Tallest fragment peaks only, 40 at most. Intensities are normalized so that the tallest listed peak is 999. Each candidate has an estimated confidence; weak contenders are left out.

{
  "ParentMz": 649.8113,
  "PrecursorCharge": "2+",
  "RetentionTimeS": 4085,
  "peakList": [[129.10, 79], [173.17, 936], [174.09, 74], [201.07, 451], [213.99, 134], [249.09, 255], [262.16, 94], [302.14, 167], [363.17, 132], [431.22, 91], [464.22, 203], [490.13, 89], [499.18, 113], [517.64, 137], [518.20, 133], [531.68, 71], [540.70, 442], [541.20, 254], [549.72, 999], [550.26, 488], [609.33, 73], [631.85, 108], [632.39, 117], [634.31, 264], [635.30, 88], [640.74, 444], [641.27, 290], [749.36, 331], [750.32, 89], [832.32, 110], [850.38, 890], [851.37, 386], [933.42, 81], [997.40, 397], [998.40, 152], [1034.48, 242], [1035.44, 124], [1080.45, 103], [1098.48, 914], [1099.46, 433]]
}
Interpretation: SITM[+15.9949]TDGLTTDK 99%
Modified residues: oxidation on M4
Mass error: +0.7 ppm
Matched intensity: 76%
Protein: SH2 domain-containing protein 3C (Sh2d3c, Q9QZS8)
Location: 354-365
Species: Mus musculus
Order taken from the database: S1-I2, G7-L8, D11-K12
Marked peaks:
549.72,y(10)(2+)
173.17,a(2)
1098.48,y(10)
850.38,y(8)
550.26,b(5)
201.07,b(2)
640.74,prec-18(2+)
1099.46,y(10) iso1
997.40,y(9)
851.37,y(8) iso1
749.36,y(7)
634.31,y(6)
464.22,y(4)
302.14,b(3)
998.40,y(9) iso1
363.17,y(3)
499.18,y(9)(2+)
832.32,y(8)-18
1080.45,y(10)-18
262.16,y(2)
431.22,b(4)-18
750.32,y(7) iso1
635.30,y(6) iso1
129.10,y(1)-18

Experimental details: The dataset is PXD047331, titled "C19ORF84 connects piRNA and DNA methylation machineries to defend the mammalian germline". The sample was obtained from Mus musculus. Proteins were digested with trypsin. MS/MS on Orbitrap Fusion Lumos, fragmentation by HCD. Fragment tolerance: 0.5 m/z.